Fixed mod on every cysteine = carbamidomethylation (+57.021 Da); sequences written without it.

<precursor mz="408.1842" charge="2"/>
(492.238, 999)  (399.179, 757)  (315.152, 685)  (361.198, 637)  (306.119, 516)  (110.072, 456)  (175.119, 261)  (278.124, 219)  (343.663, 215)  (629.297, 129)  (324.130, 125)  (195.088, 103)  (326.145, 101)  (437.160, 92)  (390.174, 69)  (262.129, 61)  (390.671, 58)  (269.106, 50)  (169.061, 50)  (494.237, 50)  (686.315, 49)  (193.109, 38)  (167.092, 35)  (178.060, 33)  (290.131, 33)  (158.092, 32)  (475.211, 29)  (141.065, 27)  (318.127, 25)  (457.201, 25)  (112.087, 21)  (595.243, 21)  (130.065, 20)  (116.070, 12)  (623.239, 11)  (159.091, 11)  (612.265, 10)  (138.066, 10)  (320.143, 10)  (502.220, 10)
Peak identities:
110.072  H immonium
112.087  R-NH3 immonium
158.092  y1-NH3
159.091  W immonium
167.092  GH-CO internal
169.061  b2-H2O
175.119  y1
195.088  GH internal
269.106  HM internal
290.131  MW-CO internal
306.119  b3-H2O
315.152  y4^2
318.127  MW internal
324.130  b3
343.663  y5^2
361.198  y2
399.179  precursor-H2O^2
437.160  b4-H2O
475.211  y3-NH3
492.238  y3
612.265  y4-NH3
623.239  b5-H2O
629.297  y4
686.315  y5
Assignment: Q(deam)GHMWR [99%]
PTMs: deamidation on Q1; Formula: C35H50N12O9S; Theoretical neutral mass: 814.3544 Da; Precursor error: -0.7 ppm; Neutral mass: 814.354 Da

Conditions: The material is from Homo sapiens. MS2 fragmentation method: HCD.